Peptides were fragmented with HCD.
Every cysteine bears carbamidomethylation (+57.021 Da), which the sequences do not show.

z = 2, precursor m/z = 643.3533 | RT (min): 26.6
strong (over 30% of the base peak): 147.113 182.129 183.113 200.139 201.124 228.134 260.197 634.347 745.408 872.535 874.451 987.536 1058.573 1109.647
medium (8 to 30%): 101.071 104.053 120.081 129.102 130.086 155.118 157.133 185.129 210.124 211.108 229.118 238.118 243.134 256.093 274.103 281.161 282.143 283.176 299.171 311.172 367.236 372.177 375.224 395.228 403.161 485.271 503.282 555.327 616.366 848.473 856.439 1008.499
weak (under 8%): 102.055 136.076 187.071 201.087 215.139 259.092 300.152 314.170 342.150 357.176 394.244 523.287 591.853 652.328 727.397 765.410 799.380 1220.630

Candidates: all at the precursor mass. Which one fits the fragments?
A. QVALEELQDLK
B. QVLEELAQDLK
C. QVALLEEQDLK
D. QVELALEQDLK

A - QVALEELQDLK.

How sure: very strong
Fragment matches: 101.071 (a1), 102.055 (immonium E), 129.102 (y1-H2O), 130.086 (y1-NH3), 147.113 (y1), 157.133 (internal AL-CO), 185.129 (internal AL), 200.139 (a2), 201.124 (internal DL-CO), 210.124 (b2-H2O), 211.108 (b2-NH3), 215.139 (internal LE-CO), 228.134 (b2), 229.118 (internal DL), 243.134 (internal LE), 259.092 (internal EE), 260.197 (y2), 281.161 (b3-H2O), 282.143 (b3-NH3), 299.171 (b3), 314.170 (internal ALE), 357.176 (internal LQD), 372.177 (internal LEE), 375.224 (y3), 394.244 (b4-H2O), 395.228 (b4-NH3), 485.271 (y4-H2O), 503.282 (y4), 523.287 (b5-H2O), 616.366 (y5), 634.347 (p-H2O++), 652.328 (b6-H2O), 727.397 (y6-H2O), 745.408 (y6), 765.410 (b7-H2O), 856.439 (y7-H2O), 874.451 (y7), 987.536 (y8), 1008.499 (b9-H2O), 1058.573 (y9)